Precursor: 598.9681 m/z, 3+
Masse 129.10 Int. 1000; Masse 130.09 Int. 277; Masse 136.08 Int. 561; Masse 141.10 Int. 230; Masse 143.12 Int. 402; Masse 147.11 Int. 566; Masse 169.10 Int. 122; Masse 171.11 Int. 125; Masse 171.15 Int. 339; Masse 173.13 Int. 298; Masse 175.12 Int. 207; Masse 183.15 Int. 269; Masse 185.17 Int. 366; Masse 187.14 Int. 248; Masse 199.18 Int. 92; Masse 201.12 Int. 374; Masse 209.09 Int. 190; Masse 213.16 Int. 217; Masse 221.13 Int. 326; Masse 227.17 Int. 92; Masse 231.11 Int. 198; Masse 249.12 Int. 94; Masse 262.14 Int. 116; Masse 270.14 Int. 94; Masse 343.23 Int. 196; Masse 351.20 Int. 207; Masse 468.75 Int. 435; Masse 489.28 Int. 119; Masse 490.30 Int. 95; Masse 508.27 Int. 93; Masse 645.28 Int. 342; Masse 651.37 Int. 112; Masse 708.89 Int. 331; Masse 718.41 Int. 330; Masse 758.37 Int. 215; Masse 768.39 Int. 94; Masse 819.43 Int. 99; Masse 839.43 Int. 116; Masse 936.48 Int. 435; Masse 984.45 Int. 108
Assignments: 147.11 [y1] | 343.23 [y3] | 490.30 [y4] | 768.39 [y6] | 839.43 [y7] | 936.48 [y8] | 468.75 [y8(2+)] | 645.28 [b7] | 758.37 [b8] | 129.10 [y1-H2O] | 130.09 [y1-NH3] | 270.14 [internal TPA] | 136.08 [imm. Y]
Interpretation: KADGSGEITPAYDFPVK - 0.99
PTMs: none; Formula: C81H123N19O27; Monoisotopic mass: 1793.8836 Da; Mass error: -0.6 ppm; Intensity explained: 44%; Bonds covered: 8 of 16; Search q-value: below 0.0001; From protein: Uncharacterized protein (TRIADDRAFT_28964, B3S4D7); Residues: 42-58; Precursor neutral mass: 1793.882 Da

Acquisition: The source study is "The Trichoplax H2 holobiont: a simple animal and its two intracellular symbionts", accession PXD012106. Species: Trichoplax sp. H2. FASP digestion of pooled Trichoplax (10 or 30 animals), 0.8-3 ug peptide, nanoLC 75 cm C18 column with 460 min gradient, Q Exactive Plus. The sample: material: whole animals. The protease used was trypsin. These are HCD spectra.